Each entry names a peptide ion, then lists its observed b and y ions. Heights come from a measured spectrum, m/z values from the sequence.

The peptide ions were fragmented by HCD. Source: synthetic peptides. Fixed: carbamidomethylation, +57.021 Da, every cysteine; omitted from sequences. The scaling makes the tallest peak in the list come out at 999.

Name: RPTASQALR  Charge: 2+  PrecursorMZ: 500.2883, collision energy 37
175.119=999 y1
843.468=999 y8
712.374=523 b7
641.337=285 b6
746.416=285 y7
825.458=285 b8
645.368=238 y6
422.238=190 y8^2
356.690=95 b7^2
574.331=95 y5
513.278=48 b5

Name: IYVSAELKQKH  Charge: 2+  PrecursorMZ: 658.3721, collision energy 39
156.077=999 y1
277.155=889 b2
940.521=240 y8
540.325=170 y4
284.172=120 y2
412.230=120 y3
653.409=110 y5
1039.589=110 y9
470.764=90 y8^2
782.452=80 y6
853.489=80 y7
376.223=40 b3
427.248=40 y7^2
520.298=40 y9^2
904.514=40 b8
601.830=30 y10^2
663.335=30 b6
452.761=20 b8^2
463.255=20 b4
1202.653=20 y10
391.730=10 y6^2
534.292=10 b5

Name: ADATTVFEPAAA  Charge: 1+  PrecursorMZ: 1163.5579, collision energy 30
329.182=999 y4
559.272=190 b6
359.156=140 b4
458.225=130 y5
460.204=130 b5
706.341=90 b7
835.383=90 b8
232.129=60 y3
258.108=50 b3
161.092=40 y2

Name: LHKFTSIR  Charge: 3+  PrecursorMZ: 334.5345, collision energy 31
623.351=999 y5
175.119=729 y1
375.235=659 y3
444.756=450 y7^2
751.446=420 y6
476.283=410 y4
288.203=320 y2
251.150=180 b2
376.227=130 y6^2
379.245=50 b3
714.393=30 b6

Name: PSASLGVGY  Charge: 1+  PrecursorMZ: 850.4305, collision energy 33
513.267=999 b6
612.335=959 b7
343.161=669 b4
456.245=599 b5
185.092=460 b2
256.129=260 b3
239.103=240 y2
669.357=200 b8

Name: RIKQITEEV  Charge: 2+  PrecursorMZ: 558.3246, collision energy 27
499.785=999 b8^2
869.520=559 b7
435.264=410 b7^2
639.430=370 b5
740.478=310 b6
247.129=210 y2
526.346=150 b4
398.287=140 b3
998.563=140 b8
118.086=130 y1
270.192=90 b2
370.742=80 b6^2
376.171=80 y3
477.219=70 y4
590.303=50 y5

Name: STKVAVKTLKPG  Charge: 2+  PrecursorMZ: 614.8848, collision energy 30
173.092=999 y2
1056.678=300 b10
528.842=260 b10^2
928.583=250 b9
416.250=210 b4
520.845=180 y10^2
813.519=180 y8
912.588=140 y9
487.287=130 b5
301.187=110 y3
586.356=110 b6
317.182=90 b3
643.414=90 y6
742.482=80 y7
815.499=60 b8
714.451=50 b7
189.087=40 b2
515.319=40 y5
577.369=30 b11^2
571.369=20 y11^2

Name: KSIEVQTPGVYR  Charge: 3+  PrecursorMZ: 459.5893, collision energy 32
591.325=999 y5
494.272=390 y4
296.166=370 y5^2
557.329=250 b5
458.261=180 b4
685.388=120 b6
692.373=120 y6
338.182=90 y2
175.119=80 y1
437.251=60 y3
329.218=30 b3
786.436=30 b7
216.134=10 b2
346.690=10 y6^2
820.431=10 y7

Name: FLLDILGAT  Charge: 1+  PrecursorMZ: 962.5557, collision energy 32
261.160=999 b2
489.271=719 b4
374.244=260 b3
602.355=110 b5
191.103=30 y2
120.066=20 y1

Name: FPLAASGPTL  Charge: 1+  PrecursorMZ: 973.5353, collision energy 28
500.287=999 b5
644.340=599 b7
429.250=559 b4
587.319=509 b6
616.330=500 y7
330.202=470 y3
545.293=400 y6
474.256=320 y5
842.441=280 b9
387.224=270 y4
358.213=260 b3
826.467=240 y9
245.128=190 b2
729.414=60 y8
741.393=50 b8
233.150=40 y2

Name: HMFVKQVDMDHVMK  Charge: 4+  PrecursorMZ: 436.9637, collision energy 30
269.107=999 b2
416.175=809 b3
147.113=589 y1
515.244=559 b4
278.153=440 y2
875.375=320 y7
438.191=310 y7^2
616.284=300 b10^2
629.308=280 y5
514.281=250 y4
684.813=210 b11^2
377.222=200 y3
493.250=200 b8^2
380.678=190 y6^2
257.644=180 y4^2
760.348=180 y6
386.202=160 b6^2
643.338=160 b5
487.725=120 y8^2
456.878=110 b11^3
435.736=60 b7^2
615.802=60 y10^2
974.443=60 y8
368.172=50 y9^3
410.870=50 y10^3
492.916=50 y12^3
1102.502=30 y9
1231.560=30 b10
315.157=20 y5^2
533.581=20 b13^3
551.755=20 y9^2

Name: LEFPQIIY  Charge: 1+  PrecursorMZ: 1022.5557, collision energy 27
633.361=999 y5
728.398=969 b6
615.314=430 b5
841.482=430 b7
780.429=330 y6
390.202=150 b3
243.134=130 b2
487.255=50 b4
408.249=20 y3
536.308=20 y4